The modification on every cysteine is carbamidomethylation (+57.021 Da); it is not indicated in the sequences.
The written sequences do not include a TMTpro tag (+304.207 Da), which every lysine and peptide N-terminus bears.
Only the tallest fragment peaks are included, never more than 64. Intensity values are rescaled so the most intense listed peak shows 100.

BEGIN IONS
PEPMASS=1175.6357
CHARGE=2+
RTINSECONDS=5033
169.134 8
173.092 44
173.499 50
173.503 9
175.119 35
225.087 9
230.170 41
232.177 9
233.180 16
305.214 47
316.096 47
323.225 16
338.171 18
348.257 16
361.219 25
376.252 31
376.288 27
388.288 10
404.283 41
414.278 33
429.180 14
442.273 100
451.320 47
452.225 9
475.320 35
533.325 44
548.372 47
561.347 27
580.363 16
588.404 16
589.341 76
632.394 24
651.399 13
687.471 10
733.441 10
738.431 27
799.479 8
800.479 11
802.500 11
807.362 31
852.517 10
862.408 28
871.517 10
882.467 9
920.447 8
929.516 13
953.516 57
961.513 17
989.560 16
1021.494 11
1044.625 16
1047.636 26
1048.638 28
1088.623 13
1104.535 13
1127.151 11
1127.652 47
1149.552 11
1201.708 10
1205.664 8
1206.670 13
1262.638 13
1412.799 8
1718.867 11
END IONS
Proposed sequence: VEVTQQVLQTLPEENYR
How sure: 99%
Modifications: only the fixed ones; Chemical formula: C97[13C]7H169N25[15N]2O34; Mass error: +2.9 ppm; Matched intensity: 24%; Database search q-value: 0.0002; Protein match: Rho GTPase activating protein 1 (Arhgap1, A0A0G2JYR5); Organism: Rattus norvegicus; Neutral mass: 2349.257 Da
Ion assignments: 175.119 y1, 305.214 cleaved tag, 376.288 a1, 404.283 b1, 452.225 y3, 533.325 b2, 632.394 b3, 733.441 b4, 807.362 y6, 920.447 y7, 989.560 b6, 1021.494 y8, 1088.623 b7, 1149.552 y9, 1201.708 b8, 1262.638 y10, 1412.799 b10-18, 1718.867 y14

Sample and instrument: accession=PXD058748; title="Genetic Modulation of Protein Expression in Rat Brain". The sample analysed here came from Rattus norvegicus. Conditions of this sample: material: whole brain. The proteins were cleaved with trypsin. Acquisition: HCD on Orbitrap Fusion.